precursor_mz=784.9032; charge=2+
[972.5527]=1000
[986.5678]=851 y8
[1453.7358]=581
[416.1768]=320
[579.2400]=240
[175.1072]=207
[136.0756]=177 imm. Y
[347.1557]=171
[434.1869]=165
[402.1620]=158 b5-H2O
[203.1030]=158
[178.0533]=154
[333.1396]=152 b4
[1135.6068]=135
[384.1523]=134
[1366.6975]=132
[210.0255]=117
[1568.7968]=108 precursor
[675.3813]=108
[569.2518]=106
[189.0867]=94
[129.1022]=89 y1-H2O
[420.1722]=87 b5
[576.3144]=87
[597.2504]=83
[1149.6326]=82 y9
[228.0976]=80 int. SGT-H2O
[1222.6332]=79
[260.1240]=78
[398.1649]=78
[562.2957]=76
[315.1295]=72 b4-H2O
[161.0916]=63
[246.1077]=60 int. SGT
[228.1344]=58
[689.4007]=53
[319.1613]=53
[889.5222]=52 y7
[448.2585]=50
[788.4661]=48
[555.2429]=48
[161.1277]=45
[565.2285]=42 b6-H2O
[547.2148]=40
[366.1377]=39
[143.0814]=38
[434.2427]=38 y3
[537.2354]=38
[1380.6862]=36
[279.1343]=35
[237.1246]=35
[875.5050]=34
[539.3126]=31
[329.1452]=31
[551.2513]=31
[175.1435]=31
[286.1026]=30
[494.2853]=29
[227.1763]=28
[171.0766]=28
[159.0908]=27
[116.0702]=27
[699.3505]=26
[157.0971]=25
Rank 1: SSGTSYPDVLKC[Propionamide]LK (confidence 30%)
Neutral mass: 1567.792 Da

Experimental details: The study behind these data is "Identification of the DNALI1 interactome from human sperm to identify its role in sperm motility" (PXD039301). Source species: Homo sapiens. Recorded for this sample: material: sperm; treatment: anti-DNALI1 immunoprecipitation; extract: immunoprecipitate, in-gel digest. The peptides come from proteins digested with trypsin. The data come from Orbitrap Fusion. The software merged each recognised isotope cluster into one peak at charge 1.